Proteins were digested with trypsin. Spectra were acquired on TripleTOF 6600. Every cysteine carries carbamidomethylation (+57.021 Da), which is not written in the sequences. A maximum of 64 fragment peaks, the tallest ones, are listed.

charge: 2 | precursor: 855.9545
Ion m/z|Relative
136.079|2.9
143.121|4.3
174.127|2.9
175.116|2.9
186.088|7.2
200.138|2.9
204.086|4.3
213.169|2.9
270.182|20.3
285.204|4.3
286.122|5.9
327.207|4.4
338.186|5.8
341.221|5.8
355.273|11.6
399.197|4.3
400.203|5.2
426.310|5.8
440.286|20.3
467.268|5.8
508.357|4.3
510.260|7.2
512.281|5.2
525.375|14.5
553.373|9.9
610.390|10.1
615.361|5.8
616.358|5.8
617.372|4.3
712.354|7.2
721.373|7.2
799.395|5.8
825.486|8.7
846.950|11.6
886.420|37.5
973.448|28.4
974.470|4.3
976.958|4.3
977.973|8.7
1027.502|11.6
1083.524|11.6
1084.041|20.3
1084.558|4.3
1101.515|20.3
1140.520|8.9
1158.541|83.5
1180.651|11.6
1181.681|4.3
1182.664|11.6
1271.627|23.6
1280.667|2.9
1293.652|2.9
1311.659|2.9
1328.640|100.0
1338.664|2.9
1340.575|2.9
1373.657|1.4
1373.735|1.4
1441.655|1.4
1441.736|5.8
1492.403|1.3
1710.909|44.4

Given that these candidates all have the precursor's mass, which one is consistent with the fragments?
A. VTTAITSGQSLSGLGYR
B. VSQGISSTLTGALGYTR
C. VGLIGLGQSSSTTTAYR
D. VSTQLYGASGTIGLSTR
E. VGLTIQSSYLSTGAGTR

VGLIGLGQSSSTTTAYR, option C. b and y ions that find a matching peak: 3 for A, 1 for B, 19 for C, 1 for D and 4 for E.

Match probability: 99%
Peak annotations: 175.116 is y1, 186.088 is int(GQ), 270.182 is b3, 338.186 is y2, 341.221 is int(GLIG), 440.286 is b5, 510.260 is y4, 525.375 is a6, 553.373 is b6, 610.390 is b7, 712.354 is y6, 721.373 is y14^2, 799.395 is y7, 825.486 is b9, 846.950 is parent-H2O^2, 886.420 is y8, 973.448 is y9, 1083.524 is y10-H2O, 1101.515 is y10, 1140.520 is y11-H2O, 1158.541 is y11, 1271.627 is y12, 1328.640 is y13, 1373.735 is b15, 1441.736 is y14, 1710.909 is parent